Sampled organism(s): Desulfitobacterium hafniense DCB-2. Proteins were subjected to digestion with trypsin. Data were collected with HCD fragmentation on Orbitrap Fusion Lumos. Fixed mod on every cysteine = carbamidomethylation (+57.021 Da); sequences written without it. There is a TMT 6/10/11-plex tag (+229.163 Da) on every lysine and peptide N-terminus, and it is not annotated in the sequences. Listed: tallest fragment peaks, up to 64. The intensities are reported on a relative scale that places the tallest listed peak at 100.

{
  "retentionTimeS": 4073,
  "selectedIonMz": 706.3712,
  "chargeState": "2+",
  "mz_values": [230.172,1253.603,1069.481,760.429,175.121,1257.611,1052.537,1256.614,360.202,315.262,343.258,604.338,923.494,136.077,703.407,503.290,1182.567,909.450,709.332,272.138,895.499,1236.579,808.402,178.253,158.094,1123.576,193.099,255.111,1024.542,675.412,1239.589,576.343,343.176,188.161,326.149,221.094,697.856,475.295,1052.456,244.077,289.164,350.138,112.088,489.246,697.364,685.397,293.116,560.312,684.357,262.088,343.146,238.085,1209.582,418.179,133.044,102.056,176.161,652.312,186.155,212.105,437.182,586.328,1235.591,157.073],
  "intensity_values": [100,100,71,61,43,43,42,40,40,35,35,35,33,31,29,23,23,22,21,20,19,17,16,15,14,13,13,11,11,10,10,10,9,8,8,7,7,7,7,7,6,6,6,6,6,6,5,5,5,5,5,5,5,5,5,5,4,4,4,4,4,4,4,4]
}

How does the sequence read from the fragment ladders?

The precursor has m/z 706.3712 and charge 2+, which gives a neutral mass of 1410.728 Da.

y series read C-terminus first; origin at water plus a proton (19.018):
y1 175.121: +156.103 = R
y2 289.164: +114.043 = N
y3 360.202: +71.038 = A
y4 489.246: +129.044 = E
y5 652.312: +163.066 = Y
y6 709.332: +57.020 = G
y7 808.402: +99.070 = V
y8 909.450: +101.048 = T
y9 1069.481: +160.031 = C(+57.02)
Interval from the last y ion to the full peptide (MH+): 342.25 = L/I with the terminal +229.16

The b series is read from the N-terminus and starts from a proton (1.007):
b1 343.258: +342.251 = L/I with the terminal +229.16
b2 503.290: +160.032 = C(+57.02)
b3 604.338: +101.048 = T
b4 703.407: +99.069 = V
b5 760.429: +57.022 = G
b6 923.494: +163.065 = Y
b7 1052.537: +129.043 = E
b8 1123.576: +71.039 = A
Gap from the last b ion to MH+ - H2O: 270.15 = tentatively N + R, order unknown

The match is ICTVGYEANR (calculated mass 1410.713 Da). Note that the steps do not separate L from I.

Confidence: 0.99
Fragment annotation:
ion	m/z
y1+	175.121
y2+	289.164
y3+	360.202
y4+	489.246
y5+	652.312
y6+	709.332
y7+	808.402
y8+	909.450
y9+	1069.481
b1+	343.258
b2+	503.290
b3+	604.338
b4+	703.407
b5+	760.429
b6+	923.494
b7+	1052.537
b8+	1123.576
y1-NH3+	158.094
y2-NH3+	272.138
y3-NH3+	343.176
y9-NH3+	1052.456
b3-H2O+	586.328
b4-H2O+	685.397
a1+	315.262
a2+	475.295
a3+	576.343
a4+	675.412
a6+	895.499
a7+	1024.542
precursor-H2O++	697.364
precursor-NH3++	697.856
int(GY-CO)	193.099
int(GY)	221.094
int(CT-H2O)	244.077
int(CT)	262.088
int(YE)	293.116
int(GYE)	350.138
int(CTVG)	418.179
immonium E	102.056
immonium R-NH3	112.088
immonium C(cam)	133.044
immonium Y	136.077
whole tag	230.172